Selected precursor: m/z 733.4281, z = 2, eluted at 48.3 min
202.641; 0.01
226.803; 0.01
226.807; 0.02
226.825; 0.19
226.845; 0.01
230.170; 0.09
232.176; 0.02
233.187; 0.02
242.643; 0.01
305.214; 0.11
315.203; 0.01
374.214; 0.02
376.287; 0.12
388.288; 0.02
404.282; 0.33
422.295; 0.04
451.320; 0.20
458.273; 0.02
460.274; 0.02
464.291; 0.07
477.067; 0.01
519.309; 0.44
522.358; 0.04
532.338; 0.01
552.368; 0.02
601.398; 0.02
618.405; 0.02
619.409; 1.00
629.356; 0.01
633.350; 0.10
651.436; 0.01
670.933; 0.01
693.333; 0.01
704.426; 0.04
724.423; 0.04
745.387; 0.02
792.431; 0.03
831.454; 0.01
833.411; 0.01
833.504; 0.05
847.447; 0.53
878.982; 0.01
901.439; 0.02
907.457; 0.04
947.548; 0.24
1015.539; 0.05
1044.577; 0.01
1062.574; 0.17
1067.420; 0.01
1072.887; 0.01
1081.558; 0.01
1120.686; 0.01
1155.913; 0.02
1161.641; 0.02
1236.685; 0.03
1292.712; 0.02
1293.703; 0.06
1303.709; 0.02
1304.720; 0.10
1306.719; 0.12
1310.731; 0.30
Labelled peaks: intact tag (305.21), a1 (376.29), b1 (404.28), y1 (451.32), b2 (519.31), y2 (522.36), y3-H2O (601.40), y3 (619.41), b3 (633.35), prec-H2O++ (724.42), y5 (833.50), b5 (847.45), y6 (947.55), b7 (1015.54), y7 (1062.57)
Suggested sequence: [TMTpro]-VN[Deamidated]NVDPAK[TMTpro] 99%
Modifications: a TMTpro tag on the N-terminus, deamidation on N2 and a TMTpro tag on K8 | Chemical formula: C52[13C]14H110N12[15N]4O20 | Precursor error: -1.2 ppm | Cleavages seen: 6 of 7 | Measured neutral mass: 1464.842 Da | Residues whose order the peaks leave open: V4-D5

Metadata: Protein digestion was performed with trypsin. For these measurements the instrument was Orbitrap Fusion Lumos.